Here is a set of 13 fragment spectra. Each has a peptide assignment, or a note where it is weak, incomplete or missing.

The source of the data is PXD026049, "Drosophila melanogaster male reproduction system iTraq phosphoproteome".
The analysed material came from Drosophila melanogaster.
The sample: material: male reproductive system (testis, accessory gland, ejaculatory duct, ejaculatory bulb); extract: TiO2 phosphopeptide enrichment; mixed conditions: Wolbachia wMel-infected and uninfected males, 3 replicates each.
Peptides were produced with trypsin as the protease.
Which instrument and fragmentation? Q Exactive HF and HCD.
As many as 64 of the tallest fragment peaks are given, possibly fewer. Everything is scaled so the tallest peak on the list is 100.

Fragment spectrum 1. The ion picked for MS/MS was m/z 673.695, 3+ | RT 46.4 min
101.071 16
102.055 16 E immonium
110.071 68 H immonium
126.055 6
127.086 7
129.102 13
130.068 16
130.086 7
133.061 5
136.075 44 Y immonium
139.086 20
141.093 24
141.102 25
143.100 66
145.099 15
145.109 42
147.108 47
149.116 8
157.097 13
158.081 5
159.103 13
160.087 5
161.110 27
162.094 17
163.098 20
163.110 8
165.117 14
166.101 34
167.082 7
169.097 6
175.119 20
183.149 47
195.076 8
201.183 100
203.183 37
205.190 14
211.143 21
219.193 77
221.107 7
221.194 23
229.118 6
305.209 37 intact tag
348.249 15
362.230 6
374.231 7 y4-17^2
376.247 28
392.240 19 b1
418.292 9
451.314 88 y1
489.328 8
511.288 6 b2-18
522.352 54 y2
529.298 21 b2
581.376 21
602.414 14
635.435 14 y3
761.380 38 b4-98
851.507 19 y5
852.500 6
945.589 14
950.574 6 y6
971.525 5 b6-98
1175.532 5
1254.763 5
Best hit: [+304.2054]-SHYS[+79.9663]PLVSEIAK[+304.2054], 0.98
Calculated mass: 2018.0699 Da
Taxon: Drosophila melanogaster
Precursor neutral mass: 2018.063 Da

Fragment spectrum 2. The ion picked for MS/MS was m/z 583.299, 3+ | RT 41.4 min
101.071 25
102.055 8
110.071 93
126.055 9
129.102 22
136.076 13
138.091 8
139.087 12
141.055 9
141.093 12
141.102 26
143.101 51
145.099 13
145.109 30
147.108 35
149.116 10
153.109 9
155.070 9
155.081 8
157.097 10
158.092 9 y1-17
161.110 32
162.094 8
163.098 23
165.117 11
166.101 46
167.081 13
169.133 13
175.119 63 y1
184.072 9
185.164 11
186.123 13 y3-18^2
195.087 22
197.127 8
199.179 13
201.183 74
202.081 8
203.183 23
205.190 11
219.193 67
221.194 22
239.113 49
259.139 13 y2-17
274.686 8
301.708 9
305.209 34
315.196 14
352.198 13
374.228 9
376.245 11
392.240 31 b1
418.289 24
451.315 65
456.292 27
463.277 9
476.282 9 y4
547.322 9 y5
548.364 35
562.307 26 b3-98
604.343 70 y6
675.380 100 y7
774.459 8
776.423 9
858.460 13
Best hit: [+304.2054]-STS[+79.9663]ISNVAGASLTR, 0.50; [+304.2054]-STSIS[+79.9663]NVAGASLTR, 0.30; [+304.2054]-ST[+79.9663]SISNVAGASLTR, 0.20
Precursor neutral mass: 1746.875 Da

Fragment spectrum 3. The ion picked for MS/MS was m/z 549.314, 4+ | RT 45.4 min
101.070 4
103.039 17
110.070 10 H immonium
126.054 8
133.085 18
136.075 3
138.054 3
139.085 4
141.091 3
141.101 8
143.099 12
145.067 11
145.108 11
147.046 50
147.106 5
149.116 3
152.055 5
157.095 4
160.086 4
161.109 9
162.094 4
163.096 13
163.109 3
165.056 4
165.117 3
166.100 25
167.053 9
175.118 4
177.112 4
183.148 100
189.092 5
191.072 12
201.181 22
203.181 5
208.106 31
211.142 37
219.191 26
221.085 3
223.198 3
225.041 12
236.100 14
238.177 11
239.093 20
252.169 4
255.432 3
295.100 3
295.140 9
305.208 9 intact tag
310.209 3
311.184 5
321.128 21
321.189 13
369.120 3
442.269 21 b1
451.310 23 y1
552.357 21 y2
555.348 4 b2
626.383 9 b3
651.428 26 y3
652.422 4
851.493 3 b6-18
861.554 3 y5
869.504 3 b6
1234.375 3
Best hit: [+304.2054]-HLAATASS[+79.9663]PIPIVTK[+304.2054], 0.80; [+304.2054]-HLAATAS[+79.9663]SPIPIVTK[+304.2054], 0.20
Taxon: Drosophila melanogaster
Precursor neutral mass: 2193.227 Da

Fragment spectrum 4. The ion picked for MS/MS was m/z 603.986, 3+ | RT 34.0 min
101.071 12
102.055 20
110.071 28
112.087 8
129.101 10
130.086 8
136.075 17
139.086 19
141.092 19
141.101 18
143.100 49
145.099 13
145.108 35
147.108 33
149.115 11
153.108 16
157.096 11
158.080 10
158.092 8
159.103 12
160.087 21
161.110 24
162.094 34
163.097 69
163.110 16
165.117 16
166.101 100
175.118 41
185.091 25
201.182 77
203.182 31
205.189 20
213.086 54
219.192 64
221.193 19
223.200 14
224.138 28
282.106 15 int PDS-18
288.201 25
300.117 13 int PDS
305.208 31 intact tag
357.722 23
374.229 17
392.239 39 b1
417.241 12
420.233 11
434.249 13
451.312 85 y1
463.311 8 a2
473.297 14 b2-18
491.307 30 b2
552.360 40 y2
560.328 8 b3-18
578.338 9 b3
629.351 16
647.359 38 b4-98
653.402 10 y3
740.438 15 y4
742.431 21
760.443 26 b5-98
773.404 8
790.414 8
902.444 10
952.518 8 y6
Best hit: [+304.2054]-SVSS[+79.9663]LPDSTTK[+304.2054], 0.95
Calculated mass: 1808.9382 Da
Taxon: Drosophila melanogaster
Precursor neutral mass: 1808.936 Da

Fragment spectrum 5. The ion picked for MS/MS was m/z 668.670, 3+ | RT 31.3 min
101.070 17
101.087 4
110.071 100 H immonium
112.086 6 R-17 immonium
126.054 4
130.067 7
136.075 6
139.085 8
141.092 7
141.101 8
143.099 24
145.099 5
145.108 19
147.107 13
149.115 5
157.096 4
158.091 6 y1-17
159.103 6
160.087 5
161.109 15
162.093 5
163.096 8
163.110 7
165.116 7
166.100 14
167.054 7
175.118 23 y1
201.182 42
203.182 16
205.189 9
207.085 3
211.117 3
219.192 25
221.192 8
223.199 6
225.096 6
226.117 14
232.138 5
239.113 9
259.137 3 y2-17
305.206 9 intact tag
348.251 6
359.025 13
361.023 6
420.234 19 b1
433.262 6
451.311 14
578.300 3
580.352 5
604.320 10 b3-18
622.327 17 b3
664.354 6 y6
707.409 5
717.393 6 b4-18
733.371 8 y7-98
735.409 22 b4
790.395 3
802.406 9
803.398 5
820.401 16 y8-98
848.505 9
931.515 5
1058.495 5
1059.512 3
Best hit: [+304.2054]-DTTLITHSS[+79.9663]TTSVTR, 0.80; [+304.2054]-DTTLITHS[+79.9663]STTSVTR, 0.10
Precursor neutral mass: 2002.988 Da

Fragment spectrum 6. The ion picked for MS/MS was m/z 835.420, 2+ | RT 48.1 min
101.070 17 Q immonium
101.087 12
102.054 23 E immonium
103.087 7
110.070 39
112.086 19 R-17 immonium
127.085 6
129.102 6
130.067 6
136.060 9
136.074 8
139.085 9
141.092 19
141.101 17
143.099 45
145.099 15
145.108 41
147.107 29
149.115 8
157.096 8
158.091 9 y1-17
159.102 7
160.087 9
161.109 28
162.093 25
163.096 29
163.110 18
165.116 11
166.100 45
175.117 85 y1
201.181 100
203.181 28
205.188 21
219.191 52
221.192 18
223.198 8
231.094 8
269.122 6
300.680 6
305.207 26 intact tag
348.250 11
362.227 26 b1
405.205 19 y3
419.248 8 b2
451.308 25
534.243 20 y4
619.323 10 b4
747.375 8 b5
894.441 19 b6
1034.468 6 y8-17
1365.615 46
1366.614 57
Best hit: [+304.2054]-GGAEQFLEETER, 0.90
Calculated mass: 1668.8262 Da
Taxon: Drosophila melanogaster
Precursor neutral mass: 1668.825 Da

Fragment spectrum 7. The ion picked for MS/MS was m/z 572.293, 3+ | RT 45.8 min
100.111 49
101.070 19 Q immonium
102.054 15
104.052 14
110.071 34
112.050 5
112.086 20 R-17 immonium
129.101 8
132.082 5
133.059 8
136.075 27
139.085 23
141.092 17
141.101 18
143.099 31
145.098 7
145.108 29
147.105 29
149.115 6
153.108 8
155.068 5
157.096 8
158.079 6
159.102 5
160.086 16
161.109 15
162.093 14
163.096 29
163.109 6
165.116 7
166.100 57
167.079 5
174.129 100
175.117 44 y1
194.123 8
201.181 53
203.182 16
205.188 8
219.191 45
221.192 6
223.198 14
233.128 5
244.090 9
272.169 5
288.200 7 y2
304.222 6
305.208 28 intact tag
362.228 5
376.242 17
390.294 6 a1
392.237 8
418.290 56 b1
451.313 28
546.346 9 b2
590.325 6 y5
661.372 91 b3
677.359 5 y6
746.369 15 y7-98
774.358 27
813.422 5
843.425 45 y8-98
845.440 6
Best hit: [+304.2054]-LQDIPS[+79.9663]SSTNIR, 0.65; [+304.2054]-LQDIPSS[+79.9663]STNIR, 0.25; [+304.2054]-LQDIPSSS[+79.9663]TNIR, 0.05
Taxon: Drosophila melanogaster
Precursor neutral mass: 1713.857 Da

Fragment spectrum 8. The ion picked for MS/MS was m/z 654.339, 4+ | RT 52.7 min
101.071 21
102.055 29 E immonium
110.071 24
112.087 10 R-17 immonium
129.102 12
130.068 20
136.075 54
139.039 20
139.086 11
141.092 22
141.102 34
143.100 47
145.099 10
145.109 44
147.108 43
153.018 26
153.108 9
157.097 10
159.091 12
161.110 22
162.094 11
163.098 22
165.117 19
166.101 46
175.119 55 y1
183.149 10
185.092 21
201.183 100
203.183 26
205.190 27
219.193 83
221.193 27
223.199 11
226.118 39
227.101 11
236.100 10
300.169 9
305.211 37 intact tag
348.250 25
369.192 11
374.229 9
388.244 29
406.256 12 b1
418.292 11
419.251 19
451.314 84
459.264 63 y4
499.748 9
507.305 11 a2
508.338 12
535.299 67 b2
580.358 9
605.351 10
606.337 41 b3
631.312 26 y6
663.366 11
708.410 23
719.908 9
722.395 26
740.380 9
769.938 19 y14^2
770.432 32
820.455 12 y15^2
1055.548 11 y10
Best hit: [+304.2054]-TEATS[+79.9663]TTTLLRPEVVGDAVNR, 0.40; [+304.2054]-TEAT[+79.9663]STTTLLRPEVVGDAVNR, 0.40; [+304.2054]-TEATST[+79.9663]TTLLRPEVVGDAVNR, 0.05
Precursor neutral mass: 2613.327 Da

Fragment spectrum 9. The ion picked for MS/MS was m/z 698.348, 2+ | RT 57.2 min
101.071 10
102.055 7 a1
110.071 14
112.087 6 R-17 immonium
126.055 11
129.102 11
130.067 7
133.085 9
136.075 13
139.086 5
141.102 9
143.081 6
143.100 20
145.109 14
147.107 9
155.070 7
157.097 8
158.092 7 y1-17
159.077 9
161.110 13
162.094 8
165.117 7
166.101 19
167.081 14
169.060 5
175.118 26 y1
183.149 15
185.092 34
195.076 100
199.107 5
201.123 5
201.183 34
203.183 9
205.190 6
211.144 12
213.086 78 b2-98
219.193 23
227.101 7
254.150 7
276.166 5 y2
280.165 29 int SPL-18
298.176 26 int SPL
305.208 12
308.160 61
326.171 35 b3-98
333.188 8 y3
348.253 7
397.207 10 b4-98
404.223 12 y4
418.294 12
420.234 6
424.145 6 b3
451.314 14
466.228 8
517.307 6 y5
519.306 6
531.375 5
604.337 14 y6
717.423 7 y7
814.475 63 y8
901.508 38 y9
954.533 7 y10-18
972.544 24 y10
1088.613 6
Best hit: [+42.0106]-ST[+79.9663]LASPLSIAGTR, 0.55; [+42.0106]-S[+79.9663]TLASPLSIAGTR, 0.40
Taxon: Drosophila melanogaster
Precursor neutral mass: 1394.681 Da

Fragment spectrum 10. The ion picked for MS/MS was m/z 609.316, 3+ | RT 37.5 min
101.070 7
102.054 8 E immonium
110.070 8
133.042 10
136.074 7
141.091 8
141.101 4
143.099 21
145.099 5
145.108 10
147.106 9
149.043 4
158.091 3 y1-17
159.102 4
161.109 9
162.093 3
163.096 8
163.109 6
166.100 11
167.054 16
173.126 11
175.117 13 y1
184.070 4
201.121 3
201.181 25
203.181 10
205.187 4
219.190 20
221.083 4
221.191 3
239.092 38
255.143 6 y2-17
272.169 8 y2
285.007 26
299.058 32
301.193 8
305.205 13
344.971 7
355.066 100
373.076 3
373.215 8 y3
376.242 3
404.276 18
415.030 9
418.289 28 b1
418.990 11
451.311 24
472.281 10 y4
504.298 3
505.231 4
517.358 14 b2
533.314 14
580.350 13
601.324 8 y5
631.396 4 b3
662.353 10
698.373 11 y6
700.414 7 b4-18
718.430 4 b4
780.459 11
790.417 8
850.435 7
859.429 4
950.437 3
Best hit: [+304.2054]-LVNSAATS[+79.9663]PEVTPR, 0.80; [+304.2054]-LVNSAAT[+79.9663]SPEVTPR, 0.15
Precursor neutral mass: 1824.926 Da

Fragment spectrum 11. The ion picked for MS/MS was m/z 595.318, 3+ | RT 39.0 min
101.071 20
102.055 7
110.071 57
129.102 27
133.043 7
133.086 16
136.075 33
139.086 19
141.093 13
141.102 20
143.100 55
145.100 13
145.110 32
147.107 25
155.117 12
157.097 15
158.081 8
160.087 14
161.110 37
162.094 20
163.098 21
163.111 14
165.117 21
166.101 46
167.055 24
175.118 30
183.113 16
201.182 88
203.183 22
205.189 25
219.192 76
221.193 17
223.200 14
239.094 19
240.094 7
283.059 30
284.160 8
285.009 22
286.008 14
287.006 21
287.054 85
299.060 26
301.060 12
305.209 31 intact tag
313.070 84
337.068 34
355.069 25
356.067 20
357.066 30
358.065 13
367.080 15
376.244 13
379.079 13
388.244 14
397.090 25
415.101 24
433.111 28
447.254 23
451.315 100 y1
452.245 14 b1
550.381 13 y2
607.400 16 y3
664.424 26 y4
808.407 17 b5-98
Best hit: [+304.2054]-M[+15.9949]SS[+79.9663]LSLTGGVK[+304.2054], 0.35; [+304.2054]-M[+15.9949]S[+79.9663]SLSLTGGVK[+304.2054], 0.25; [+304.2054]-M[+15.9949]SSLS[+79.9663]LTGGVK[+304.2054], 0.20; [+304.2054]-M[+15.9949]SSLSLT[+79.9663]GGVK[+304.2054], 0.05
Taxon: Drosophila melanogaster
Precursor neutral mass: 1782.932 Da

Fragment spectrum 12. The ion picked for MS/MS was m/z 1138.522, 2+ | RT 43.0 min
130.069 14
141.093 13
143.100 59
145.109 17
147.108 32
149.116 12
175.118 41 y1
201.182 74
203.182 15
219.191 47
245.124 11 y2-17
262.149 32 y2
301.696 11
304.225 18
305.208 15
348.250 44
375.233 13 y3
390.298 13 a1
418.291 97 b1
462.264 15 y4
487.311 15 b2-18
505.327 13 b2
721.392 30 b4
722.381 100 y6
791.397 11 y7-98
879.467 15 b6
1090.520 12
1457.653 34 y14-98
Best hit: [+304.2054]-LSTDSAYGSSNS[+79.9663]PYSLSR, 0.90
Calculated mass: 2275.0312 Da
Precursor neutral mass: 2275.029 Da

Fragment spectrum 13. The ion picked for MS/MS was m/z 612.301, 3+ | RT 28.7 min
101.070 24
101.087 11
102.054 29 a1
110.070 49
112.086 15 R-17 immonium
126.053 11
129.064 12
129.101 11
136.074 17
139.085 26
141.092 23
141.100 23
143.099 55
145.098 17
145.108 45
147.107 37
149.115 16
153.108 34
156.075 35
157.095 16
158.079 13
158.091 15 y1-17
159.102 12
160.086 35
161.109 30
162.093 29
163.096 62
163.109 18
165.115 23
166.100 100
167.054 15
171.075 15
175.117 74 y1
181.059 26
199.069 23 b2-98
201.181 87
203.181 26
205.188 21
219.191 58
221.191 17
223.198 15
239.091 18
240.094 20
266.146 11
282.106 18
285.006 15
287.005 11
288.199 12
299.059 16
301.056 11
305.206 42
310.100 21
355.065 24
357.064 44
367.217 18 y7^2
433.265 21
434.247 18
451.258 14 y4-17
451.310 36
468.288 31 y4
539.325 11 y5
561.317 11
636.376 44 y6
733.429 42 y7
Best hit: [+42.0106]-SS[+79.9663]EEDK[+304.2054]PPAPPVR, 0.55; [+42.0106]-S[+79.9663]SEEDK[+304.2054]PPAPPVR, 0.45
Taxon: Drosophila melanogaster
Precursor neutral mass: 1833.881 Da